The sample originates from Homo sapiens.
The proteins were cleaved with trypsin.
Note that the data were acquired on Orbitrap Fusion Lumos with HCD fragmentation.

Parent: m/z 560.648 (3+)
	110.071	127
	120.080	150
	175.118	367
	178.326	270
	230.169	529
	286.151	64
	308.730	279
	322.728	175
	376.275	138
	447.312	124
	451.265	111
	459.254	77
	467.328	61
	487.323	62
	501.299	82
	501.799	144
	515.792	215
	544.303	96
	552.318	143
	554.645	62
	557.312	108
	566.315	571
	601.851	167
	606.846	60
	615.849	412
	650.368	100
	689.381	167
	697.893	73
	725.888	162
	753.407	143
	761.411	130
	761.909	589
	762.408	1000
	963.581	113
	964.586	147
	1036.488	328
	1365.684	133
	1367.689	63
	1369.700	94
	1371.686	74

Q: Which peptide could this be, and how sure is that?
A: [TMT6plex]-GK[TMT6plex]PC[Carbamidomethyl]ETVFQR, probability 0.99

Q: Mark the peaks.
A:
120.08,F immonium
175.12,y1
230.17,whole tag
286.15,y2-NH3
322.73,b2++
451.27,b4++
515.79,b5++
554.65,precursor-H2O+++
557.31,b6-H2O++
566.32,b6++
606.85,b7-H2O++
615.85,b7++
650.37,y5
689.38,b8++
753.41,b9++
1036.49,y8